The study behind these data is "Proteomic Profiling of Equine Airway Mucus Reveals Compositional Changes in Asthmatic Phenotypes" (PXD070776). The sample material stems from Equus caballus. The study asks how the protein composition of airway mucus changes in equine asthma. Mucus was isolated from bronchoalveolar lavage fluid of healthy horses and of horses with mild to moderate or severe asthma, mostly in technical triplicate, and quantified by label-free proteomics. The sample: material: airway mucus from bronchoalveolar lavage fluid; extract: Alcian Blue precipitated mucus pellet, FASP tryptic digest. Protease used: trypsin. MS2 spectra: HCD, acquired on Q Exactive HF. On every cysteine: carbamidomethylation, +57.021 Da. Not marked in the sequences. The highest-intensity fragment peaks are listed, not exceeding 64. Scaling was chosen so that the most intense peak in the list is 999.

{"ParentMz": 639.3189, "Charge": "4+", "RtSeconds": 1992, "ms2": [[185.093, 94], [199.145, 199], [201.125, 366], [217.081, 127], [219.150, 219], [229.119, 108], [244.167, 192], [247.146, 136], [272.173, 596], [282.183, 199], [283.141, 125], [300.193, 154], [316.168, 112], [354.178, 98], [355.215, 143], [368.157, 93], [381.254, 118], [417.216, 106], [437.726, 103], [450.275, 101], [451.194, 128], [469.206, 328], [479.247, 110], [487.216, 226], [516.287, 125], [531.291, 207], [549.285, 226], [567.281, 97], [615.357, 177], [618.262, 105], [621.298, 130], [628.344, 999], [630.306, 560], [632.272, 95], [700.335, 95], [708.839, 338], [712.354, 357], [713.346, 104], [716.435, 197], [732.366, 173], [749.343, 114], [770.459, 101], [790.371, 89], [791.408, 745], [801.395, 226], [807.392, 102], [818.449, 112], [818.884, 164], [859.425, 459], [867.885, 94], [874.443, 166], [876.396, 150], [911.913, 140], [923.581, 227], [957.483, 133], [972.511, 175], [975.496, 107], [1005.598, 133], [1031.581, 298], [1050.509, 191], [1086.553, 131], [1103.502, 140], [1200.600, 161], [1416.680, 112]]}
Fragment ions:
* 355.215 = y3
* 549.285 = y5
* 712.354 = y6
* 859.425 = y7
* 972.511 = y8
* 1086.553 = y9
* 1200.600 = y10
* 1416.680 = y12
* 708.839 = y12²⁺
* 790.371 = y13²⁺
* 818.884 = y14²⁺
* 876.396 = y15²⁺
* 911.913 = y16²⁺
* 199.145 = b2
* 300.193 = b3
* 201.125 = y2-NH3
* 700.335 = y12-NH3²⁺
* 867.885 = y15-NH3²⁺
* 282.183 = b3-H2O
* 381.254 = b4-H2O
* 615.357 = b6-H2O
Potential peptides:
* VVTVFSVADGYSENNLFYGHHAK	0.99
Precursor error: +6.9 ppm
Intensity explained: 32%
Bonds covered: 14 of 22
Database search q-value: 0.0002
Neutral mass: 2553.246 Da
Residues the ladder does not order: V4-V7, S12-E13, G19-H20, H21-K23